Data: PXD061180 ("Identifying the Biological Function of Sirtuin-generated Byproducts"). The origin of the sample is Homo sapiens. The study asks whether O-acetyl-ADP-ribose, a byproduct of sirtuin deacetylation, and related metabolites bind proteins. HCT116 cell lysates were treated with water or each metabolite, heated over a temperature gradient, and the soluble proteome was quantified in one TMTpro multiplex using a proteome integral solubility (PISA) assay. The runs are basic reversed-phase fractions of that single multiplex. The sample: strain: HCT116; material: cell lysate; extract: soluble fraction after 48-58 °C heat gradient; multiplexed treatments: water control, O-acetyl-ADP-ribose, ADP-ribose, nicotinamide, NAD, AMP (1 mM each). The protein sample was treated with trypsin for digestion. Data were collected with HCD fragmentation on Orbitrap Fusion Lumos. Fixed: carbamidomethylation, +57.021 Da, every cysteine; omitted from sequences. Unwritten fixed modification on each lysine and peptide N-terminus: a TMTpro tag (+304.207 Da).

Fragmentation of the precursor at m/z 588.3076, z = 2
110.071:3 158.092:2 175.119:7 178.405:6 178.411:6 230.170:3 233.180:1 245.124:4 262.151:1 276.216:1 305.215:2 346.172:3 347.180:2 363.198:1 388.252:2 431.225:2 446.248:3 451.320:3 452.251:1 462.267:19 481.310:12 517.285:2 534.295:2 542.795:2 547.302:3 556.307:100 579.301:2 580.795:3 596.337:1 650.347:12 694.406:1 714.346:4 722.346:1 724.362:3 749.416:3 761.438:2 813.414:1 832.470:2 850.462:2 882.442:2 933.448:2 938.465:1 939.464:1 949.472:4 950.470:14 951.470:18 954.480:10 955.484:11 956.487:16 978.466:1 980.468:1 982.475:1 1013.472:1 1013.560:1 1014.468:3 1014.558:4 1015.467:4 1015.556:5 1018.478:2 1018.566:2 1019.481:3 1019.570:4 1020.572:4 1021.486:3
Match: M[Oxidation]FDVTSR
Reliability: more likely than not, 80%
Lower-ranked matches: none
Measured neutral mass: 1174.601 Da
Labelled peaks:
y1-NH3 158.092
y1 175.119
y2-NH3 245.124
y2 262.151
tag ion 305.215
y3-NH3 346.172
y3 363.198
b1 452.251
y4 462.267
precursor-CH4SO^2+ 556.307
precursor-H2O^2+ 579.301
b3-CH4SO 650.347
b3 714.346
y6 724.362
b4-CH4SO 749.416
b4 813.414
b5-CH4SO 850.462